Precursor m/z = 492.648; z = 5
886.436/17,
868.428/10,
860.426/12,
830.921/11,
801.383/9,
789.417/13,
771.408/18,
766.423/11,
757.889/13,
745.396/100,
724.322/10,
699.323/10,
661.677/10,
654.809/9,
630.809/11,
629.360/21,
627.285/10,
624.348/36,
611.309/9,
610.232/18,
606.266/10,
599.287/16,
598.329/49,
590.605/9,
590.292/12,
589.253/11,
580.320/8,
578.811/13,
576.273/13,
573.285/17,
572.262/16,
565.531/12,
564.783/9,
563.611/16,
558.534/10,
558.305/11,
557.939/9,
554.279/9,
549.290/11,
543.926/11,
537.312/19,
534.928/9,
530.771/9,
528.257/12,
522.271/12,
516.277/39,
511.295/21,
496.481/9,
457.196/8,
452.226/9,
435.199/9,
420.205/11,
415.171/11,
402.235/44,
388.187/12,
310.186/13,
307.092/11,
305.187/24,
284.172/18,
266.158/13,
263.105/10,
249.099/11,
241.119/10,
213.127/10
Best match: NPEHAHLFNDKINYHINPTGK, probability 0.90
Modifications: none
Formula: C110H163N33O32
Calculated mass: 2458.2142 Da
Intensity explained: 19%
Bond coverage: 8 of 20
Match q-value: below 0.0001
Protein: S-adenosylmethionine synthase (metK, A0AAC9GIJ6)
Position in protein: 220-240
Neutral mass: 2458.204 Da
Matched peaks: 305.187 y3; 402.235 y4; 516.277 y5; 629.360 y6; 766.423 y7; 522.271 y9^2+; 578.811 y10^2+; 830.921 y14^2+; 554.279 y14^3+

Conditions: Source organism: Flavobacterium sp. F52. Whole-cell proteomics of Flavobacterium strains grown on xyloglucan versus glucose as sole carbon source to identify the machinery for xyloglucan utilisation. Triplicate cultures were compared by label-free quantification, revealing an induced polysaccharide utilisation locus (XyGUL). Conditions of this sample: strain: DSM2064 (UW101); material: whole cells; medium: minimal A medium with xyloglucan. Proteins were proteolysed with trypsin. Which instrument? Orbitrap Fusion.